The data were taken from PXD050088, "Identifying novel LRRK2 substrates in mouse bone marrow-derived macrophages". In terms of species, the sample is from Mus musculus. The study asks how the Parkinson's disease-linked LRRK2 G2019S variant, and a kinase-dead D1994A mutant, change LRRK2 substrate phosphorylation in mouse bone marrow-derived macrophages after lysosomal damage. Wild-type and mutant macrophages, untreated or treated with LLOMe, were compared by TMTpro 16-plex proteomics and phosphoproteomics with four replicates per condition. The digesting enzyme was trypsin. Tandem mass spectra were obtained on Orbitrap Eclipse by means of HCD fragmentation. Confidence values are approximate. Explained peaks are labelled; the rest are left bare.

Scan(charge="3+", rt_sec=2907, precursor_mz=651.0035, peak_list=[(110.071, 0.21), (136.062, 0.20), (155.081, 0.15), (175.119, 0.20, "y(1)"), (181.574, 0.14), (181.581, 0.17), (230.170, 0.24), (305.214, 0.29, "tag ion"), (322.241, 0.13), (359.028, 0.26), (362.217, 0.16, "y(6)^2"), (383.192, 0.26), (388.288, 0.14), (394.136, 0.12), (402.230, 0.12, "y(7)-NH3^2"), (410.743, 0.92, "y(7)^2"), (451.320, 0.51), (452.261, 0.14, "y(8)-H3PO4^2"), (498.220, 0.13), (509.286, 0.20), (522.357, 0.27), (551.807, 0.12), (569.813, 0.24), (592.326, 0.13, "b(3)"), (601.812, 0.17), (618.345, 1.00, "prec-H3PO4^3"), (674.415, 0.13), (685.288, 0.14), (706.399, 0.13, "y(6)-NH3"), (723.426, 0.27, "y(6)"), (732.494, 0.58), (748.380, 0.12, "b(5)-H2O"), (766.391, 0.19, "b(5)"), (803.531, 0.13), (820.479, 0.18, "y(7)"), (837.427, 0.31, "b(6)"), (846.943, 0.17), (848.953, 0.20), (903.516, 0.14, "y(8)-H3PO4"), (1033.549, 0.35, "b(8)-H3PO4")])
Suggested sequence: [TMTpro]-ASESSALT[Phospho]PPTPRPR
Probability: 0.99
Mods: a TMTpro tag on the N-terminus and phosphorylation on T8; Formula: C74[13C]7H137N22[15N]2O29P; Precursor error: -0.5 ppm; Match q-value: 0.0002; Protein match: MICAL-like protein 1 (Micall1, Q8BGT6); Position in protein: 304-318; Taxon: Mus musculus; Order taken from the database: A1-E3, L7-T8, P10-P14